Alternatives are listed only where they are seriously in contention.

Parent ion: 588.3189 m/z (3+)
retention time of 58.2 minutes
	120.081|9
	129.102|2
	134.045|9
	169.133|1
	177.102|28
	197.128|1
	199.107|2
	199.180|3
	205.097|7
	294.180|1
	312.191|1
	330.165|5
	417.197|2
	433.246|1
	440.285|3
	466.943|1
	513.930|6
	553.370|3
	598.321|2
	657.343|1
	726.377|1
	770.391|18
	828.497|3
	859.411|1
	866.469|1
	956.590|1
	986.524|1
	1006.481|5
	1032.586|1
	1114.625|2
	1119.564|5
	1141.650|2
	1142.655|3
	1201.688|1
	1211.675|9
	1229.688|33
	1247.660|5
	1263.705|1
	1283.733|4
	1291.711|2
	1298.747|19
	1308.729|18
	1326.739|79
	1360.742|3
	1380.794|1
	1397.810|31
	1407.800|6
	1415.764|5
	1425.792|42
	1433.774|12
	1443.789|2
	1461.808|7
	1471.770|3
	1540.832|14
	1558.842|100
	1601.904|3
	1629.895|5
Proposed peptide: GFPTIKIFQKGESPVD - 0.99
Monoisotopic mass: 1761.9301 Da
Explained intensity: 43%
Bonds covered: 10 of 15
Stretches of unproven order: G1-F2, P3-T4, K10-E12, P14-V15
Peak labels: y(14) (1558.842) | a(2) (177.102) | y(14)-H2O (1540.832) | b(13) (1433.774) | y(1) (134.045) | Imm-F (120.081) | b(2) (205.097) | y(9) (1006.481) | b(15) (1629.895) | y(11) (1247.660) | y(3) (330.165) | b(13)-H2O (1415.764) | y(10) (1119.564) | internal PTIKI (553.370) | y(12) (1360.742) | a(15) (1601.904) | internal PTIK (440.285) | y(13)-H2O (1443.789) | internal PT (199.107) | y(4) (417.197) | b(9) (1032.586) | internal PV (197.128) | internal PTI-H2O (294.180) | y(8) (859.411) | internal PTI (312.191) | internal PV-CO (169.133)

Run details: Sample: Bos taurus. Digestion: none; peptides measured without protease treatment.